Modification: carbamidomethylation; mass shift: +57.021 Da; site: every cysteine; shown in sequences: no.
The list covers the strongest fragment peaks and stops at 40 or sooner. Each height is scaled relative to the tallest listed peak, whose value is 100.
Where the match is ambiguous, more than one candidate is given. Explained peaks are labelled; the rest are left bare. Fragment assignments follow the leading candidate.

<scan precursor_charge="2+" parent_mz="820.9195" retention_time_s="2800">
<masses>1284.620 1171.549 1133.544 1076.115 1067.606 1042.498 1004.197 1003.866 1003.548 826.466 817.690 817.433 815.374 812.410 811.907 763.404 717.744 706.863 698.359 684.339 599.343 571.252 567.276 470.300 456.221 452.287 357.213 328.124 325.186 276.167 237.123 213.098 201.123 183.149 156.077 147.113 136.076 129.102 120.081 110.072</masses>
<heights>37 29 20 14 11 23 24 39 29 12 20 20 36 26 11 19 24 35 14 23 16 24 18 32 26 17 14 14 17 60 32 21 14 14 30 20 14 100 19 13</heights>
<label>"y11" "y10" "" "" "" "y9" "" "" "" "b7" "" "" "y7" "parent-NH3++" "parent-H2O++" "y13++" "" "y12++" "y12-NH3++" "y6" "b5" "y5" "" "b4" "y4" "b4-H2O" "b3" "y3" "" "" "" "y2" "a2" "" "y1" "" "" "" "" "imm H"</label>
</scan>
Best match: DIKLENLMLDKDGH (tentative); else DLKLENLMLDKDGH (tentative)

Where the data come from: The specimen is from Homo sapiens. The technique used to fragment the peptides was HCD.